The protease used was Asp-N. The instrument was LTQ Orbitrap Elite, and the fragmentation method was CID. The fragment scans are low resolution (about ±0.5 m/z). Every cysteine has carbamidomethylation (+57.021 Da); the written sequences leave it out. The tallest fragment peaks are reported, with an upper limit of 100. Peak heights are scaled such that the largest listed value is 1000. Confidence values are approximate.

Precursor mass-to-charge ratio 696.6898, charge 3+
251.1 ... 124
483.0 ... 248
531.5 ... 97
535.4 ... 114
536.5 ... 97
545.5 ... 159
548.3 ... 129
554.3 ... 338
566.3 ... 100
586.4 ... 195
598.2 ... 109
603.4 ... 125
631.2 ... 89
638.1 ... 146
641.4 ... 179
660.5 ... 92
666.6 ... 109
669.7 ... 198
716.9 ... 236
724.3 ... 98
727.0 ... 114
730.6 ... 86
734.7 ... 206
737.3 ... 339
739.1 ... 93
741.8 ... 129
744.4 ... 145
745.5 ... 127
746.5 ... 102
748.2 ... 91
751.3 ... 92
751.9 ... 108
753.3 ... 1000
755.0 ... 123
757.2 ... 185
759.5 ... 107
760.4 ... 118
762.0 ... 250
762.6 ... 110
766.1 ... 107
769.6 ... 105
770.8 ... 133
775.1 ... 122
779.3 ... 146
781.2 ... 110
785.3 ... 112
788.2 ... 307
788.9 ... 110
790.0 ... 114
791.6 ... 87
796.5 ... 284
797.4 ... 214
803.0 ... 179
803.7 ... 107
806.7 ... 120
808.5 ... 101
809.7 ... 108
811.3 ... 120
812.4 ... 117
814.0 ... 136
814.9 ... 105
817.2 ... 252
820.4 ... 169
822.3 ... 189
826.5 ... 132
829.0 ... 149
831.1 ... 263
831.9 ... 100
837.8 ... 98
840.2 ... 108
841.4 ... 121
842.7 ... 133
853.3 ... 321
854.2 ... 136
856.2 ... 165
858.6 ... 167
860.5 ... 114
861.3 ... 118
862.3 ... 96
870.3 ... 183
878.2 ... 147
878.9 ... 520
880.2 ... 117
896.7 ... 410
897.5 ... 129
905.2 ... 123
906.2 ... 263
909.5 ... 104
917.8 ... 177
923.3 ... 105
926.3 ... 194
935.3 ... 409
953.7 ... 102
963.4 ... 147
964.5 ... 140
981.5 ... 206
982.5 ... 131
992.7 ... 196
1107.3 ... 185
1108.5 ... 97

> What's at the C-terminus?
S, that is, serine.

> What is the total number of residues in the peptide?
Length: 19 residues.

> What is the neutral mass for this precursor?
2087.048 Da, which is the difference m/z − 1.00728 multiplied by 3.

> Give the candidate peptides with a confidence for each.
#1 DYSTVGWRAAPNPNILLNS, probability 99%

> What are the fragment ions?
m/z 251.1: a2
m/z 554.3: b10 2+
m/z 566.3: b5
m/z 762.0: y14 2+
m/z 878.9: b16 2+
m/z 896.7: y17-H2O 2+
m/z 935.3: b17 2+
m/z 981.5: y9
m/z 982.5: y9 13C

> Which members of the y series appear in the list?
y9 and y14.

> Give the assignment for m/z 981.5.
mz=981.5; ion=y9; description=the last 9 residues (PNPNILLNS), charge 1+

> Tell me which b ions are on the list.
b5, b10, b16 and b17.